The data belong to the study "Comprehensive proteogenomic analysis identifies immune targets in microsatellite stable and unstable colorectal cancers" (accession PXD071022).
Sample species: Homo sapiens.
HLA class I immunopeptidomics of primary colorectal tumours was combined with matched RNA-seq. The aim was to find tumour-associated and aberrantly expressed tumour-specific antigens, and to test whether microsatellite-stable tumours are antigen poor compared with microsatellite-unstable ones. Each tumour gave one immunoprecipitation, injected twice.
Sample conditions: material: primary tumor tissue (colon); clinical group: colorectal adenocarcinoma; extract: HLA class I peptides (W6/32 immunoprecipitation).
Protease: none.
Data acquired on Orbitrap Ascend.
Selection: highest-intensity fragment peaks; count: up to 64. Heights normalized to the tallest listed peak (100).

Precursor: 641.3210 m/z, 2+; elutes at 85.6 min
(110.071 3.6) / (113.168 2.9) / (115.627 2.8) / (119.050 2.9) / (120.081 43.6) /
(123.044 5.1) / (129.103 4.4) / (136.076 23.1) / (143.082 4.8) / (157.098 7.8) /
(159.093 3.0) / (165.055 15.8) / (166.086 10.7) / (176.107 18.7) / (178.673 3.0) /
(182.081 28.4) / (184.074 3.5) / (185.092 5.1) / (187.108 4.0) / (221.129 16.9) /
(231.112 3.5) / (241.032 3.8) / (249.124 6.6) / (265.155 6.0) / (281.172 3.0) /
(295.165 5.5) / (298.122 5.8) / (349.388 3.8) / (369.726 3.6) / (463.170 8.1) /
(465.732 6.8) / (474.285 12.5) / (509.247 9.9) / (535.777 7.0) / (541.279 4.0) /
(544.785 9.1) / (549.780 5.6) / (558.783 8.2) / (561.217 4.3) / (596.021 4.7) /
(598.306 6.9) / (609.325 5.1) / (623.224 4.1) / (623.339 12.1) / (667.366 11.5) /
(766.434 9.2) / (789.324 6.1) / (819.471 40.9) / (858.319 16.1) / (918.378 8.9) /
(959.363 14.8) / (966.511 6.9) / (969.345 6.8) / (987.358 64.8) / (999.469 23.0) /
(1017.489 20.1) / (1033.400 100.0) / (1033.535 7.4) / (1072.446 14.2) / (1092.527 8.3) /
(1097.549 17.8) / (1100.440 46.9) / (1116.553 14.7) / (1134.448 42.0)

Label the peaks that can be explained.
120.081,F immonium
819.471,y7
999.469,b9-H2O
1017.489,b9
1097.549,y9
1116.553,b10
166.086,y1
509.247,b9(2+)
558.783,b10(2+)
463.170,b4
157.098,a2
966.511,y8
465.732,b8(2+)
265.155,y2
298.122,b3-H2O
549.780,b10-H2O(2+)
609.325,precursor-CH4SO(2+)
185.092,b2

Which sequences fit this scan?
SPMM(ox)PRITSVF
How sure: 99%

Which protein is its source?
Zinc finger protein 518A (ZNF518A, Q6AHZ1), residues 758 to 768.

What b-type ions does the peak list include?
b2, b4, b8, b9 and b10.